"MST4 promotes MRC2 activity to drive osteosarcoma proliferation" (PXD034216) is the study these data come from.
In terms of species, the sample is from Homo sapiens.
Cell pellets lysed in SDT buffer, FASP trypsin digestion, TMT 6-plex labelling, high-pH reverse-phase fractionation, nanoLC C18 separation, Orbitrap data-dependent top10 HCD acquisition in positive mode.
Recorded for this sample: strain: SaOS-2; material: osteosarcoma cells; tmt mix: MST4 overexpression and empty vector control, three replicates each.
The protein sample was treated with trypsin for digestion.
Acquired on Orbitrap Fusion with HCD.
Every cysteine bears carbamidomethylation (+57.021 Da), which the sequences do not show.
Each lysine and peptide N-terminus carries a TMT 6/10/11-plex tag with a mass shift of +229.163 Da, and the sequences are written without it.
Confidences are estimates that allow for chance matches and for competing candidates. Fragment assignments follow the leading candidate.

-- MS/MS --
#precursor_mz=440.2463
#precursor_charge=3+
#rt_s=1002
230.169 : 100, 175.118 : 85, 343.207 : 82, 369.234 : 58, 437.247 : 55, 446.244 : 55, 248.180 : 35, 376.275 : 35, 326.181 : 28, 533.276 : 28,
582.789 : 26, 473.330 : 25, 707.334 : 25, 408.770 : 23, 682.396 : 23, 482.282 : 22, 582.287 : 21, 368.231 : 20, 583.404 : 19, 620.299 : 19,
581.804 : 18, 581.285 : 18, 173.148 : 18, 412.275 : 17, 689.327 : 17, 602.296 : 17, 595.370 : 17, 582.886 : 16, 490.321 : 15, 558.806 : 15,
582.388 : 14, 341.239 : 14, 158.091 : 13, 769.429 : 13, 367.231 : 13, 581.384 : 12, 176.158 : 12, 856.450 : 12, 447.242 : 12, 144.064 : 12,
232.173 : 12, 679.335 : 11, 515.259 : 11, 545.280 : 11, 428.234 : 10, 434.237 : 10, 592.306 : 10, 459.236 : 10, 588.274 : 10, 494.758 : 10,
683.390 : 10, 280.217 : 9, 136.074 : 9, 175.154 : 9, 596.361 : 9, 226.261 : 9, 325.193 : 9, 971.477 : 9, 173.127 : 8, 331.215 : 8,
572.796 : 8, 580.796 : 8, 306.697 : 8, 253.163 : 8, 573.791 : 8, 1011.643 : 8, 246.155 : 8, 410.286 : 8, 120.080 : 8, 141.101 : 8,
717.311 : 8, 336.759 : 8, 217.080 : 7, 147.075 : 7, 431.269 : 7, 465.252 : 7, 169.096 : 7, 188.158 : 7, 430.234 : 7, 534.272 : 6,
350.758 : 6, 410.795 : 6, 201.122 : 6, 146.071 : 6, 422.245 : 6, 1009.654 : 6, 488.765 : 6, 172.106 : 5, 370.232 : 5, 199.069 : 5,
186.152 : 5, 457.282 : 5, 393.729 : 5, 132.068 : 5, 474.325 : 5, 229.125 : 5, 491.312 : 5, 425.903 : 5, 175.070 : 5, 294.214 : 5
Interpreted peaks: 175.118 = y1; 246.155 = y2; 343.207 = y3; 172.106 = y3++; 306.697 = y5++; 393.729 = y7++; 437.247 = y8++; 494.758 = y9++; 331.215 = b1; 446.244 = b2; 533.276 = b3; 620.299 = b4; 707.334 = b5; 488.765 = b7++; 158.091 = y1-NH3; 229.125 = y2-NH3; 326.181 = y3-NH3; 482.282 = y4-NH3; 595.370 = y5-NH3; 682.396 = y6-NH3; 769.429 = y7-NH3; 856.450 = y8-NH3; 971.477 = y9-NH3; 428.234 = b2-H2O; 515.259 = b3-H2O; 602.296 = b4-H2O; 689.327 = b5-H2O; 434.237 = prec-H2O+++; 230.169 = tag ion
Peptide: TDSSSLRPAR
Posterior probability: 0.99
Elemental formula: C51[13C]4H96N17[15N]O19
Calculated mass: 1317.7204 Da
Mass error: -2.5 ppm
Matched intensity: 46%
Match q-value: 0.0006
Neutral mass: 1317.717 Da
Order taken from the database: L6-R7